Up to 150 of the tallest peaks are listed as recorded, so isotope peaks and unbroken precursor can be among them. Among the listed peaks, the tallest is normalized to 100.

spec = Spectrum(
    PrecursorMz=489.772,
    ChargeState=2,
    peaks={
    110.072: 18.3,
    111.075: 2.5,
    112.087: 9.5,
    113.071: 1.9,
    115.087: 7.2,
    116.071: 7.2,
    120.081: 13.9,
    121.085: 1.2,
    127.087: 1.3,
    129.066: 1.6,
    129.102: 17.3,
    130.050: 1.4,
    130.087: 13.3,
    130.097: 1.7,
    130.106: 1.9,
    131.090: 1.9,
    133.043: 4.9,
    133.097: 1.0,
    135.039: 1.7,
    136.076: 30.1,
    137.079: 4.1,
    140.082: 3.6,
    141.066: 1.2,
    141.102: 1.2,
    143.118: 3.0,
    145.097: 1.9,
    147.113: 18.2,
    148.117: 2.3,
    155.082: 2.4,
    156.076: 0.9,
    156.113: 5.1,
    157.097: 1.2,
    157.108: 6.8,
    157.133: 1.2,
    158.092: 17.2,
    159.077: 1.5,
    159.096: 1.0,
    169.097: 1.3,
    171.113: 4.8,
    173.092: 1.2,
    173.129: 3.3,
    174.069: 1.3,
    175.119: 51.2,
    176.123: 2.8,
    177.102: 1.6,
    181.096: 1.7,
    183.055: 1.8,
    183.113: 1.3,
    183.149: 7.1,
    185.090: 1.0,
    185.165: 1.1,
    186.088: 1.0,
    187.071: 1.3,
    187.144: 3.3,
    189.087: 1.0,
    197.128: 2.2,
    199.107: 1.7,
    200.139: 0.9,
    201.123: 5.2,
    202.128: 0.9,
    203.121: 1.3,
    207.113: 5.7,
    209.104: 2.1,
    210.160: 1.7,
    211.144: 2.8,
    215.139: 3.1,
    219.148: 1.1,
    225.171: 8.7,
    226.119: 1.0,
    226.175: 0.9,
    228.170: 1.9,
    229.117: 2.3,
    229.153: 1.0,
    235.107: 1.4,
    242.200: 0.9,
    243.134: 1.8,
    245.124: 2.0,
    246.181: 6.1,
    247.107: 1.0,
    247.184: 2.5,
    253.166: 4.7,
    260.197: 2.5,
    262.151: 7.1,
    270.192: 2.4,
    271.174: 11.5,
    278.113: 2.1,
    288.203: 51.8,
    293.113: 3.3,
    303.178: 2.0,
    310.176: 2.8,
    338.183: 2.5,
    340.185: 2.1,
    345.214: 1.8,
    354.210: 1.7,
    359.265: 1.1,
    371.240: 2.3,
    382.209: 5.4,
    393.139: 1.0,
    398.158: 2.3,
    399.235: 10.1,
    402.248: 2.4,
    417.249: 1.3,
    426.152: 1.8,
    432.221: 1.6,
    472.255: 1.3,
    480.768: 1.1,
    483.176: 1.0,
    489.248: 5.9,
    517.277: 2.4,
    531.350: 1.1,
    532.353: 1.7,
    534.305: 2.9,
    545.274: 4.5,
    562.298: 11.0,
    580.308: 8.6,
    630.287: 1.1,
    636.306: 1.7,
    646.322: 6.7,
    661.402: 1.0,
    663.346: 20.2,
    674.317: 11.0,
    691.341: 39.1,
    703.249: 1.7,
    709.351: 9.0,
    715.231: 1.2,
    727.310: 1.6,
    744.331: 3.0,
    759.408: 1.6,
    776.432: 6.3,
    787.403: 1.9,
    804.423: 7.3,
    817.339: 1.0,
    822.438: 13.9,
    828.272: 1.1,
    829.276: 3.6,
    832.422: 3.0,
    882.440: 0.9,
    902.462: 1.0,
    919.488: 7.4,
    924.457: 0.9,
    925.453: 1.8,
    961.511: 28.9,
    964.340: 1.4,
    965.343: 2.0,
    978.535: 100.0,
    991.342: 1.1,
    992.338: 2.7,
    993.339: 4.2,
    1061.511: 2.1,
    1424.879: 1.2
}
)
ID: RLEYELR
Certainty: 0.99
Theoretical neutral mass: 977.5294 Da
Matched intensity: 55%
Bond coverage: 6 of 6
Fragment assignments: R-NH3 immonium (112.087), Y immonium (136.076), Y immonium M+1 (137.079), y1-H2O (157.108), y1-NH3 (158.092), y1-NH3 M+1 (159.096), y1 (175.119), y1 M+1 (176.123), a2 (242.200), b2-NH3 (253.166), b2 (270.192), y2-NH3 (271.174), y2 (288.203), a3 (371.240), b3-NH3 (382.209), b3 (399.235), y3 (417.249), parent-H2O^2 (480.768), a4 (534.305), b4-NH3 (545.274), b4 (562.298), y4 (580.308), a5 (663.346), b5-NH3 (674.317), b5 (691.341), y5 (709.351), a6 (776.432), b6-NH3 (787.403), b6 (804.423), y6 (822.438), parent (978.535)

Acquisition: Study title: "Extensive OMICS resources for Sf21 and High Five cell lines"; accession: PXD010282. Species in the dataset: Spodoptera frugiperda and Trichoplusia ni. Proteins were cut into peptides with trypsin. Fragment peaks have been charge-reduced to 1+ wherever their charge could be determined.